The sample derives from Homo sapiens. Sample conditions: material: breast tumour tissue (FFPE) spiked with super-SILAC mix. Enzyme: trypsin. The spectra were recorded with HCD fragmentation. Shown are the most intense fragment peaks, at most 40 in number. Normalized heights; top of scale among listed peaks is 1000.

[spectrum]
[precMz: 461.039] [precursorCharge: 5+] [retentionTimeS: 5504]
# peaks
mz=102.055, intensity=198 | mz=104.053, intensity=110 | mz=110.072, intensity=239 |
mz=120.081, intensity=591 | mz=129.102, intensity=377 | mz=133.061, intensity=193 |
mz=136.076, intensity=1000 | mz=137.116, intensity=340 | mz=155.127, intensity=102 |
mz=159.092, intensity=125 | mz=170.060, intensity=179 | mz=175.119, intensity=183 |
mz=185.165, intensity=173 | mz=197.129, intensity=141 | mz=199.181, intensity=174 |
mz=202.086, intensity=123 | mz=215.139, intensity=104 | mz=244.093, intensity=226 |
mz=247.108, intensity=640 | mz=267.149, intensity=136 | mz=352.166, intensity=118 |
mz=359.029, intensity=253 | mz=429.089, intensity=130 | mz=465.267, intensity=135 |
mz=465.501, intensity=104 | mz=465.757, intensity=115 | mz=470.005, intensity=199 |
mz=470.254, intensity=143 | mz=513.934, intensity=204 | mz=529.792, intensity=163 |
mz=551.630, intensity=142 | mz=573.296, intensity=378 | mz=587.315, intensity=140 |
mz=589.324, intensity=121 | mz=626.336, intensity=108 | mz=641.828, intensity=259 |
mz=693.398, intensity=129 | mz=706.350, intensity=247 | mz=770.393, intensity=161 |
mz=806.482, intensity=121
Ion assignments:
102.06 → a1
110.07 → imm. H
136.08 → imm. Y
175.12 → y1
465.27 → y7(2+)
513.93 → y12(3+)
551.63 → y13(3+)
573.30 → y9(2+)
589.32 → y14(3+)
641.83 → y10(2+)
706.35 → y11(2+)
770.39 → y12(2+)
Top candidate: EYDQLLKEHSELQDRLER - confident, 99%
PTMs: none | Molecular formula: C98H157N29O35 | Monoisotopic mass: 2300.1397 Da | Cleavages seen: 8 of 17 | Protein: B-cell receptor-associated protein 29 (BCAP29, Q9UHQ4) | Position in protein: 218-235 | Species: Homo sapiens | Neutral mass: 2300.159 Da